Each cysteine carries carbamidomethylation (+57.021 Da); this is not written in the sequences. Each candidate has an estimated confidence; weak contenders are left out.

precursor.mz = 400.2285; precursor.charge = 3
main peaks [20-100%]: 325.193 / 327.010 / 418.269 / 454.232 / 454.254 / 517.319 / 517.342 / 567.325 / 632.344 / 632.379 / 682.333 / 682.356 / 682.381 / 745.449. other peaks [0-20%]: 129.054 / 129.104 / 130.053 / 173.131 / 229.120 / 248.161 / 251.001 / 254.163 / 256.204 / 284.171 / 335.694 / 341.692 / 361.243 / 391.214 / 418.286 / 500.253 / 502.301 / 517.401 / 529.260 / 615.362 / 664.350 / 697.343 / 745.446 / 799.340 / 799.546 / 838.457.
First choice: RPAELDVGITK (confidence 0.99)
Formula: C52H91N15O17; Error: -6.7 ppm; Matched intensity: 53%; Bond coverage: 8 of 10; Precursor neutral mass: 1197.664 Da; Order taken from the database: R1-P2, T10-K11
Interpreted peaks: 248.16 -> y2 | 361.24 -> y3 | 418.27 -> y4 | 517.34 -> y5 | 632.34 -> y6 | 745.45 -> y7 | 254.16 -> b2 | 325.19 -> b3 | 454.23 -> b4 | 567.33 -> b5 | 284.17 -> b5²⁺ | 682.36 -> b6 | 341.69 -> b6²⁺ | 391.21 -> b7²⁺ | 838.46 -> b8 | 129.10 -> y1-H2O | 664.35 -> b6-H2O | 229.12 -> internal-LD

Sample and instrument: organism=Opisthorchis viverrini. The protease here was trypsin. For these measurements the instrument was TripleTOF 6600.